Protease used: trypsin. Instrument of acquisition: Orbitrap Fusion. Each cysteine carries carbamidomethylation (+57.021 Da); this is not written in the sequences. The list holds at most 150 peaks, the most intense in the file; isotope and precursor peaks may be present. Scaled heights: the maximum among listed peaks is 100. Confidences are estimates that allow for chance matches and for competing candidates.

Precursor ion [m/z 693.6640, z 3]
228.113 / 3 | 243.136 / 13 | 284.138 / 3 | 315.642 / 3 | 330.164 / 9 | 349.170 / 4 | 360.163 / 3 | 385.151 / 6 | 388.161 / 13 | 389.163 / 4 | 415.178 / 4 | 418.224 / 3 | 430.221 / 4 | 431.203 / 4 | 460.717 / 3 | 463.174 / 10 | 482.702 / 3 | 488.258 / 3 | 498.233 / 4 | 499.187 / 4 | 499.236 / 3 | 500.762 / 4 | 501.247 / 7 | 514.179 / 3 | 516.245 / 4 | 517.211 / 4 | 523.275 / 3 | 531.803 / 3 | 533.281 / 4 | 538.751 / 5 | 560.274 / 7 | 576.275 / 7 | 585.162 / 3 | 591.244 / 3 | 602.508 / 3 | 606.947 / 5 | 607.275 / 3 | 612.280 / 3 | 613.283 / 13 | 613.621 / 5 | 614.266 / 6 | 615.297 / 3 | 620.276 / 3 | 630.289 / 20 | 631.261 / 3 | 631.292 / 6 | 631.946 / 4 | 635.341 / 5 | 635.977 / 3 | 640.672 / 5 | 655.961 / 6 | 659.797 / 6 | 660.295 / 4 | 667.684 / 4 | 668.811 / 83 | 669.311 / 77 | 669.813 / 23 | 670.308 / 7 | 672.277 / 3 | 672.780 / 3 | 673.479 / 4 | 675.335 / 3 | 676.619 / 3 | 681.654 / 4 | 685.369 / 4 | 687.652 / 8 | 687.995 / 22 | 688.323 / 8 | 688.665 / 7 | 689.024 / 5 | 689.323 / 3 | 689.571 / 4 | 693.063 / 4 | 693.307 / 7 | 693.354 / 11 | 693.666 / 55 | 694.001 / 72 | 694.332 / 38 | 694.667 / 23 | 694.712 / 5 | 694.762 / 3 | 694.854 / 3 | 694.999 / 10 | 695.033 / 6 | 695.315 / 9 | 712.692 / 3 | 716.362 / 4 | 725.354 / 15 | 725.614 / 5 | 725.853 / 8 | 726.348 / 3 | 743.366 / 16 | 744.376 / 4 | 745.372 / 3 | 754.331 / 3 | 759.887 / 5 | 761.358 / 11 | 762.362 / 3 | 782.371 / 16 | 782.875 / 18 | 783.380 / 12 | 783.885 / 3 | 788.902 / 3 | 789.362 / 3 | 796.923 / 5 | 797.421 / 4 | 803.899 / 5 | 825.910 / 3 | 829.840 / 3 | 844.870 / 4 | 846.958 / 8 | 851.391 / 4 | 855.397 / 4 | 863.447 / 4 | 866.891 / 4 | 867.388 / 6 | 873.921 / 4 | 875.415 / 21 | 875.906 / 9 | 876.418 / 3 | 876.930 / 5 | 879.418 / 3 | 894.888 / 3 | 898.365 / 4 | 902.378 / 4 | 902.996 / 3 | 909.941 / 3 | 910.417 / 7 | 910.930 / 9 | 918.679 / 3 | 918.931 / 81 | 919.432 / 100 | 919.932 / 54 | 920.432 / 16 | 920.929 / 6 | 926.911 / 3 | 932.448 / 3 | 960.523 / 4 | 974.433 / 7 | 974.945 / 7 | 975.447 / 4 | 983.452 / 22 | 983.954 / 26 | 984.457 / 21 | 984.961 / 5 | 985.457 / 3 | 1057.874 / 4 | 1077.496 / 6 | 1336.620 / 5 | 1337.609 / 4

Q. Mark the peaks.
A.
  349.17 y3 +SDK
  761.36 y6 +FQH
  538.75 y9(2+) +SDL
  620.28 y10(2+) +Y
  1336.62 y11 +P
  668.81 y11(2+)
  725.35 y12(2+) +I
  782.37 y13(2+) +N
  875.42 y14(2+) +W
  918.93 y15(2+) +S
  983.45 y16(2+) +E
  243.14 b2 +IE
  330.16 b3 +S
  516.25 b4 +W
  630.29 b5 +N
  743.37 b6 +I
  659.80 y11-18(2+)
  866.89 y14-17(2+)
  910.42 y15-17(2+)
  974.43 y16-18(2+)
  498.23 b4-18
  612.28 b5-18
  687.65 precursor-18(3+)
  688.00 precursor-17(3+)
  693.67 precursor(3+)
  388.16 internal SWN
  501.25 internal SWNI
  389.16 internal SWN M+1
  631.29 b5 M+1
  660.30 y11-18(2+) M+1
  669.31 y11(2+) M+1
  669.81 y11(2+) M+2
  670.31 y11(2+) M+3
  688.32 precursor-17(3+) M+1
  694.00 precursor(3+) M+1
  694.33 precursor(3+) M+2
  694.67 precursor(3+) M+3
  725.85 y12(2+) M+1
  726.35 y12(2+) M+2
  744.38 b6 M+1
  762.36 y6 M+1
  782.88 y13(2+) M+1
  783.38 y13(2+) M+2
  783.89 y13(2+) M+3
  867.39 y14-17(2+) M+1
  919.43 y15(2+) M+1
  919.93 y15(2+) M+2
  920.43 y15(2+) M+3
  983.95 y16(2+) M+1
  984.46 y16(2+) M+2
  984.96 y16(2+) M+3

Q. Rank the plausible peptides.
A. IESWNIPYSDLFQHSDK
How sure: confident

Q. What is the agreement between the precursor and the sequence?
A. Against the calculated m/z of 693.6654, the error is -2.1 ppm.

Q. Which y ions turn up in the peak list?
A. y3, y6, y9, y10, y11, y12, y13, y14, y15 and y16.

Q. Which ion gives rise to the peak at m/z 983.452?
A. Peak at m/z 983.452, assigned y16(2+): the last 16 residues (ESWNIPYSDLFQHSDK), charge 2+.

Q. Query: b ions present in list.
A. b2, b3, b4, b5 and b6.